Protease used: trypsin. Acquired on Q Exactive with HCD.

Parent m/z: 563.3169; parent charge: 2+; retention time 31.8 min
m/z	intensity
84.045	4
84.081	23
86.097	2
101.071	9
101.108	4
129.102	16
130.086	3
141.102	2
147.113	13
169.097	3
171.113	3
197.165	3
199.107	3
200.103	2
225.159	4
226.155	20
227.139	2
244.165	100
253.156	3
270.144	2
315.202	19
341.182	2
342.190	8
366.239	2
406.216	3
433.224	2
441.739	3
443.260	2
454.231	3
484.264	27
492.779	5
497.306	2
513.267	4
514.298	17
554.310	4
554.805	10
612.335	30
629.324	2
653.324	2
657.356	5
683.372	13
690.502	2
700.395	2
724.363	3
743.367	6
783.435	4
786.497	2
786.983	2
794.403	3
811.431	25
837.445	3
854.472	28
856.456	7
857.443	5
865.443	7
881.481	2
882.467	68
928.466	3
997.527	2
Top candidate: VSQKENVPPK (uncertain); else VSQKENPVPK (outside chance)
Matched peaks (best match):
84.045	4	imm(E-H2O)
84.081	23	imm(K-NH3)
86.097	2	unassigned
101.071	9	imm(Q)
101.108	4	imm(K)
129.102	16	y1-H2O
130.086	3	y1-NH3
141.102	2	unassigned
147.113	13	y1
169.097	3	b2-H2O
171.113	3	unassigned
197.165	3	unassigned
199.107	3	unassigned
200.103	2	unassigned
225.159	4	unassigned
226.155	20	y2-H2O
227.139	2	y2-NH3
244.165	100	y2
253.156	3	unassigned
270.144	2	unassigned
315.202	19	unassigned
341.182	2	unassigned
342.190	8	y6^2
366.239	2	unassigned
406.216	3	unassigned
433.224	2	b8-NH3^2
441.739	3	b8^2
443.260	2	b4
454.231	3	unassigned
484.264	27	unassigned
492.779	5	unassigned
497.306	2	unassigned
513.267	4	unassigned
514.298	17	unassigned
554.310	4	unassigned
554.805	10	precursor-NH3^2
612.335	30	unassigned
629.324	2	unassigned
653.324	2	unassigned
657.356	5	unassigned
683.372	13	y6
690.502	2	unassigned
700.395	2	unassigned
724.363	3	unassigned
743.367	6	unassigned
783.435	4	unassigned
786.497	2	unassigned
786.983	2	unassigned
794.403	3	unassigned
811.431	25	unassigned
837.445	3	unassigned
854.472	28	a8
856.456	7	unassigned
857.443	5	unassigned
865.443	7	b8-NH3
881.481	2	unassigned
882.467	68	b8
928.466	3	unassigned
997.527	2	unassigned